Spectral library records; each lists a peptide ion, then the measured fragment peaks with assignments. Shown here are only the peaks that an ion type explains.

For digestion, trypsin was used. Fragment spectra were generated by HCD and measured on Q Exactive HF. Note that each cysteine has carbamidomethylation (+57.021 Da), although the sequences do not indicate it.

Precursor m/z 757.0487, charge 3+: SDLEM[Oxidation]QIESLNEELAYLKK
173.127 0.27 internal-SL-CO; 175.070 0.29 a2; 201.123 0.50 internal-SL; 203.065 0.42 b2; 215.138 0.37 internal-LE-CO
243.133 0.63 internal-LE; 316.148 0.52 b3; 357.176 1.00 internal-LNE; 388.291 0.35 y3; 551.351 0.33 y4
622.380 0.48 y5; 654.352 0.23 y11^2; 718.875 0.30 y12^2; 719.378 0.48 y12^2 iso1; 735.469 0.59 y6
775.423 0.28 y13^2; 830.941 0.46 y14-NH3^2; 864.506 0.53 y7; 912.965 0.54 y15^2; 913.473 0.70 y15^2 iso1
968.472 0.23 y16-H2O^2; 977.482 0.36 y16^2; 993.555 0.50 y8; 1107.600 0.86 y9; 1220.663 0.27 y10
1307.696 0.66 y11; 1436.749 0.57 y12
How sure: 99%